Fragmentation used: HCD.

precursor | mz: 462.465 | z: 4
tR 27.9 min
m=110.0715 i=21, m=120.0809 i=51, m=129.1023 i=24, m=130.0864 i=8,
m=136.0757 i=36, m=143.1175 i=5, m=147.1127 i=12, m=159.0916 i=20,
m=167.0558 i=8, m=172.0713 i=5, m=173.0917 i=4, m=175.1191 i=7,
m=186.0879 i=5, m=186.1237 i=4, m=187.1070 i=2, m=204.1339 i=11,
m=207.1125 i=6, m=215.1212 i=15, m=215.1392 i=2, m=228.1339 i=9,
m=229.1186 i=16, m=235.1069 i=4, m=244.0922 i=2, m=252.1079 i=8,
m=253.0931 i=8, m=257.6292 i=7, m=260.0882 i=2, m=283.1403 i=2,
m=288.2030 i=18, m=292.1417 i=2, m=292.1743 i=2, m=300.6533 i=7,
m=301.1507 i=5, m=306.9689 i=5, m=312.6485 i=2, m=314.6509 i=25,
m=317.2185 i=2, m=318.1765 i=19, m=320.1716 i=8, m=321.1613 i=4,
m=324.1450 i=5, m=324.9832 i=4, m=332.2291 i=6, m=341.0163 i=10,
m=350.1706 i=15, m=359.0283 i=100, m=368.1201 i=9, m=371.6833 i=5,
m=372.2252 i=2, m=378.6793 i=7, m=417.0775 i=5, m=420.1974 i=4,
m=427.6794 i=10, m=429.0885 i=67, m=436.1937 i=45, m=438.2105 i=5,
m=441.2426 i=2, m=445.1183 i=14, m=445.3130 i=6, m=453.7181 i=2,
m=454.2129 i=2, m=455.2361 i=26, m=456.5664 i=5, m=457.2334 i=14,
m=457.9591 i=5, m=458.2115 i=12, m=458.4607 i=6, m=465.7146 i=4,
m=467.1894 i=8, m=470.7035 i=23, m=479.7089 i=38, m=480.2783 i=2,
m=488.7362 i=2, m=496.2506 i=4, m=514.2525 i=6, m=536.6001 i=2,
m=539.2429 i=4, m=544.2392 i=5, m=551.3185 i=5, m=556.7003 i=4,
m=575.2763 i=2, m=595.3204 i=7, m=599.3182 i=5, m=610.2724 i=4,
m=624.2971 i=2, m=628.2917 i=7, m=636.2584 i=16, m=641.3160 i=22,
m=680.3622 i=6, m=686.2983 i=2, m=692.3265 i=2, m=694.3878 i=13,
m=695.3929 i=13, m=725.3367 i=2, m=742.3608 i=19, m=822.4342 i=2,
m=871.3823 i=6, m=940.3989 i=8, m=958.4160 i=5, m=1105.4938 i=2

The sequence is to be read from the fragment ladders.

With m/z 462.465 and charge 4+, the precursor has a neutral mass of 1845.831 Da.

Beginning at water plus a proton (19.018), read the y ions from the C-terminus:
y1 147.1127: +128.0949 = K
y2 204.1339: +57.0212 = G
y3 318.1765: +114.0426 = N
y4 455.2361: +137.0596 = H
y5 641.3160: +186.0799 = W
y6 742.3608: +101.0448 = T
Taking the last y ion from MH+ leaves 1104.48 = a gap of unknown composition

The b ions, taken from the N-terminus, build up from a proton (1.007):
b2 320.1716: +319.1643 = possibly R + Y
b3 457.2334: +137.0618 = H
b4 514.2525: +57.0191 = G
b5 628.2917: +114.0392 = N
b(n) 871.3823: +243.0906 = possibly D + Q, or E + N, or G + W
b(n) 958.4160: +87.0337 = S

Joining the ladders at b 958.4160 and y 742.3608: 147.07 = F

Sequence with mass gaps: {319.1643}HGN{243.0906}SFTWHNGK.

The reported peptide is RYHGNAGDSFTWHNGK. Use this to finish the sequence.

319.1643: RY, 319.164 by calculation
243.0906: AGD, 243.086 by calculation
Calculated mass 1845.830 Da; observed 1845.831 Da.

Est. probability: 99%
Peaks accounted for: 120.0809 (imm(F)), 436.1937 (b8²⁺), 479.7089 (b9²⁺), 136.0757 (imm(Y)), 455.2361 (y4), 314.6509 (b5²⁺), 129.1023 (y1-H2O), 470.7035 (b9-H2O²⁺), 641.3160 (y5), 110.0715 (imm(H)), 159.0916 (imm(W)), 318.1765 (y3), 742.3608 (y6), 229.1186 (b3²⁺), 350.1706 (b6²⁺), 457.2334 (b3), 458.2115 (precursor-NH3⁴⁺), 147.1127 (y1), 204.1339 (y2), 427.6794 (b8-NH3²⁺), 252.1079 (int HN), 130.0864 (y1-NH3), 320.1716 (b2), 940.3989 (b9-H2O), 628.2917 (b5), 378.6793 (b7²⁺), 257.6292 (b4²⁺), 458.4607 (precursor-NH3⁴⁺ iso1), 514.2525 (b4), 207.1125 (int SF-CO), 871.3823 (b8), 958.4160 (b9), 301.1507 (y3-NH3), 371.6833 (y6²⁺), 324.1450 (int WH), 438.2105 (y4-NH3), 544.2392 (b10-H2O²⁺), 186.0879 (int NA), 172.0713 (int GN), 457.9591 (precursor-H2O⁴⁺), 321.1613 (y5²⁺), 610.2724 (y11²⁺), 235.1069 (int SF), 186.1237 (y2-H2O), 312.6485 (y5-NH3²⁺), 488.7362 (y8²⁺), 187.1070 (y2-NH3), 260.0882 (int GDS), 725.3367 (y6-NH3), 244.0922 (int AGD), 292.1743 (a2)